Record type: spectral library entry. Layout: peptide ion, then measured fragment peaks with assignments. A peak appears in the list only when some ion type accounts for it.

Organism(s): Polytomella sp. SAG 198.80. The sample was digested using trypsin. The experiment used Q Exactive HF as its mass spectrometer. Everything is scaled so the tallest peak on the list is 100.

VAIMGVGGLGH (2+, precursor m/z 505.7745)
(110.071,7) <Imm-H>
(143.117,6) <a2>
(156.076,13) <y1>
(171.112,18) <b2>
(195.087,7) <y2-H2O>
(213.098,26) <y2>
(270.144,12) <y6^2+>
(284.196,12) <b3>
(288.134,4) <int MGV>
(302.151,4) <int IMG>
(308.169,4) <y3-H2O>
(326.180,9) <y3>
(383.202,14) <y4>
(440.222,62) <y5>
(539.288,9) <y6>
(596.310,100) <y7>
(727.351,83) <y8>
Conf.: high